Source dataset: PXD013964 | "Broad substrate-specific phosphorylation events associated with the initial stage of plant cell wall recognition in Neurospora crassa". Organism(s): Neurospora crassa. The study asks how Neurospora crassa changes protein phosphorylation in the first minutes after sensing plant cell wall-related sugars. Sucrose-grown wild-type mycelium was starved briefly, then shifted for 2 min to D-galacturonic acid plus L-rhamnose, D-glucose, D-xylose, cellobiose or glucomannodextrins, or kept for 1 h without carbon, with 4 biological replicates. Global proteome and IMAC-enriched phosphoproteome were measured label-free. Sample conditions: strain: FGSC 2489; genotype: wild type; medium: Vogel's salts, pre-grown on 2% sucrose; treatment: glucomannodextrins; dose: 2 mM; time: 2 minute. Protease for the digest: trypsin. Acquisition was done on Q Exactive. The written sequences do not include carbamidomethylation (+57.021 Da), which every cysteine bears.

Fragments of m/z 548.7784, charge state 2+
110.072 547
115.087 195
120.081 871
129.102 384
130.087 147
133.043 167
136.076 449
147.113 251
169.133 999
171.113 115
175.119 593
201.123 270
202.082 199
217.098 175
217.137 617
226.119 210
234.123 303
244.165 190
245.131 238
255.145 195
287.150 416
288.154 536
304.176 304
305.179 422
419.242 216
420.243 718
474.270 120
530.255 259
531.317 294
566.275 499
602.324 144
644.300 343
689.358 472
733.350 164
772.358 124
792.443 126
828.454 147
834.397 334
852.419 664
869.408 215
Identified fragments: y1 175.119, y4 474.270, y5 602.324, y6 689.358, y7 852.419, b2 245.131, y2-NH3 255.145, a2 217.137, Y immonium 136.076
Interpretation: LMYSQTTPR
Assignment confidence: confident
Elemental formula: C47H77N13O15S; Monoisotopic mass: 1095.5383 Da; Protein: Protein kinase C-like (NCU06544, P87253); Location: 648-656; Protein's organism: Neurospora crassa; Neutral mass: 1095.542 Da